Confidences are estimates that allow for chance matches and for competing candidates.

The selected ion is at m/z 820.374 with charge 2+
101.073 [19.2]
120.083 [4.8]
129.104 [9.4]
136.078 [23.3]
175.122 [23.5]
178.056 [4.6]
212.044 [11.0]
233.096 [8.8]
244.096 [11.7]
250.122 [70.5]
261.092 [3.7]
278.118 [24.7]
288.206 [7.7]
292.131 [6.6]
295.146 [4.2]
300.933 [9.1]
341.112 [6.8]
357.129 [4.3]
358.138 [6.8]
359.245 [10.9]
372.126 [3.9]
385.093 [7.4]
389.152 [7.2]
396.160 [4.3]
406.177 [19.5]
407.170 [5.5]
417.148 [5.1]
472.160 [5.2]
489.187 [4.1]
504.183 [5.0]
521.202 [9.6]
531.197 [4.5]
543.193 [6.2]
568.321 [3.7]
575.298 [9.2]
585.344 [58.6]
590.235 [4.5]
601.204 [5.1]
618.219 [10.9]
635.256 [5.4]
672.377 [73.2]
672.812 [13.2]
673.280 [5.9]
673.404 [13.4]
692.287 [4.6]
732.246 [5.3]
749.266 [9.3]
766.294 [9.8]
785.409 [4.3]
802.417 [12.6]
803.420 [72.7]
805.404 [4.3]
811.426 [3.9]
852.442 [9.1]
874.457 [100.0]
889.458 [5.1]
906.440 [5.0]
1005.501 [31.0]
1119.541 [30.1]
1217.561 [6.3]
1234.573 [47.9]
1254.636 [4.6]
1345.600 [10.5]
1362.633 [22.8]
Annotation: 101.07 = imm(Q); 136.08 = imm(Y); 175.12 = y1; 244.10 = internal QD; 250.12 = a2; 261.09 = b2-NH3; 278.12 = b2; 288.21 = y2; 292.13 = internal YQ; 358.14 = internal QDN; 359.25 = y3; 389.15 = b3-NH3; 406.18 = b3; 489.19 = internal QDNM; 504.18 = b4-NH3; 521.20 = b4; 568.32 = y5-NH3; 585.34 = y5; 618.22 = b5-NH3; 635.26 = b5; 672.38 = y6; 672.81 = y12-H2O++; 749.27 = b6-NH3; 766.29 = b6; 785.41 = y7-H2O; 803.42 = y7; 874.46 = y8; 1005.50 = y9; 1119.54 = y10; 1234.57 = y11; 1345.60 = y12-NH3; 1362.63 = y12
ID: NYQDNMAMSPEAIR
ID confidence: almost certain, 99%
Other contenders: none found
Bond coverage: 11 of 13; Protein's organism: Carnobacterium divergens; Order not fixed by the main ion series: N1-Y2, P10-E11

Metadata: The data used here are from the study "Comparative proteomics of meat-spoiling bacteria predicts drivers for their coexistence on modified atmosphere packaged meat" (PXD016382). Sample conditions: material: bacterial cells; medium: meat simulation medium; time: exponential growth phase. The protease here was trypsin. Instrument and fragmentation method: Q Exactive HF-X, HCD.